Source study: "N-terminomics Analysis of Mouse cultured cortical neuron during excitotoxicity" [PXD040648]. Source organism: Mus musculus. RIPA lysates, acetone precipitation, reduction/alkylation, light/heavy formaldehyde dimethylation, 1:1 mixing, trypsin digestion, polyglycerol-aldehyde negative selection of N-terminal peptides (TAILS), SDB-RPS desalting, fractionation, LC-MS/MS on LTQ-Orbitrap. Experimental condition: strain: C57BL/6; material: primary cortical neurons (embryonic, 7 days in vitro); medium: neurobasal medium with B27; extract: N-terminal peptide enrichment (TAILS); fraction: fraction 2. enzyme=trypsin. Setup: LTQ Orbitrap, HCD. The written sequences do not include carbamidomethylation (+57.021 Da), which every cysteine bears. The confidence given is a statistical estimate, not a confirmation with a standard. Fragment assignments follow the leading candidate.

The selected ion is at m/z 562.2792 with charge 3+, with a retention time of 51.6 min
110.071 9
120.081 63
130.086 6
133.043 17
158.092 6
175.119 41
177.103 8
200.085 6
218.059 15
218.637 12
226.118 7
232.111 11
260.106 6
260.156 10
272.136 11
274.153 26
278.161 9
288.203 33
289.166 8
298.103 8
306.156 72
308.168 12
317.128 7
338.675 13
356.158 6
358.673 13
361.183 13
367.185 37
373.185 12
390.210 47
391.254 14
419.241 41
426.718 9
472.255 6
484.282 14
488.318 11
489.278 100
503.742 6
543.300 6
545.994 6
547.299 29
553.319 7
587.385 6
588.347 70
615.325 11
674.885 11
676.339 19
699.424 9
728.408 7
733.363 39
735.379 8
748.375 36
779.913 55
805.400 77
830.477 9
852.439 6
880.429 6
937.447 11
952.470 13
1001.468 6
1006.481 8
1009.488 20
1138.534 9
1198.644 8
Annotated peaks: no ion series assigned
Top hit: unknown